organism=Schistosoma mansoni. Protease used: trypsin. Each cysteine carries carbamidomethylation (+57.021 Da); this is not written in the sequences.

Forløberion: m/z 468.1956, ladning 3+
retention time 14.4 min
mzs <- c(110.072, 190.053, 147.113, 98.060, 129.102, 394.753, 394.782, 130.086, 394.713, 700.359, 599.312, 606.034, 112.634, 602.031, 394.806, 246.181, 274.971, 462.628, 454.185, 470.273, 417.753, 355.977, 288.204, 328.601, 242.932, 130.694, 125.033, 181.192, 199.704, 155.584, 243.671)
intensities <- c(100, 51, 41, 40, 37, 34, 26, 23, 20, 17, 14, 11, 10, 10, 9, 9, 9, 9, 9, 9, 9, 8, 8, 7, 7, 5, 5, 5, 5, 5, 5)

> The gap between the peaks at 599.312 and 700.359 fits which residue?
Measured gap 101.047 versus residue mass 101.048: a match to threonine (T).

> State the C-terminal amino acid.
That is lysine (K).

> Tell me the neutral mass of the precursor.
1401.565 Da, from (m/z − 1.00728) × 3.

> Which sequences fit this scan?
[Acetyl]-M[Oxidation]M[Oxidation]NHDTESHVK [near certain]

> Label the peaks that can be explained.
imm H 110.072 | y1-H2O 129.102 | y1-NH3 130.086 | y1 147.113 | b1 190.053 | y2 246.181 | y4 470.273 | y5 599.312 | y6 700.359